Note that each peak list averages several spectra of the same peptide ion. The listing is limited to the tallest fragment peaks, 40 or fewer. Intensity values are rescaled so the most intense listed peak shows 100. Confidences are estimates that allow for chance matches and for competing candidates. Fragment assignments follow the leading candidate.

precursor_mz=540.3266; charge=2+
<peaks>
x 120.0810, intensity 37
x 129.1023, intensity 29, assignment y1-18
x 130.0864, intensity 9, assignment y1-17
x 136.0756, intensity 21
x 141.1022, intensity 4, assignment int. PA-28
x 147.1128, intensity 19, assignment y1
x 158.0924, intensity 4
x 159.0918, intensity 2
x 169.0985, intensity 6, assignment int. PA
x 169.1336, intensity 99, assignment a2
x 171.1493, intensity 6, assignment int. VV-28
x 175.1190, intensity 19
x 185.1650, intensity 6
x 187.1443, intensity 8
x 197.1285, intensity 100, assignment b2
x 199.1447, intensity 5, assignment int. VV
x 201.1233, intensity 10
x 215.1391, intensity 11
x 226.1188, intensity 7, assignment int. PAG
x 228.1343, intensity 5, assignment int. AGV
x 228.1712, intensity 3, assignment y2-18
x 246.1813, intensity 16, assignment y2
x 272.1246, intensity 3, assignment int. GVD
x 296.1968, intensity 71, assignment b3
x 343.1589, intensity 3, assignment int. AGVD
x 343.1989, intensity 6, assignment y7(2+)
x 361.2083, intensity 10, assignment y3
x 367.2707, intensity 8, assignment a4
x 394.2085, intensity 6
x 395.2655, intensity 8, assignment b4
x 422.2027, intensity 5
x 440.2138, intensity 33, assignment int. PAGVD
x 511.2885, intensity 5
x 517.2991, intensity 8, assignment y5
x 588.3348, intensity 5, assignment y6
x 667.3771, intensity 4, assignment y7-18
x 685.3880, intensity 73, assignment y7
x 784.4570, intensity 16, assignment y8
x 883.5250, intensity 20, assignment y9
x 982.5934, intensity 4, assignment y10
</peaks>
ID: PVVVPAGVDVK
Conf.: 99%
PTMs: none; Elemental formula: C50H86N12O14; Protein's organism: Escherichia coli; Residues the ladder does not order: G7-V8

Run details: Source species: Escherichia coli. Fragmentation used: HCD.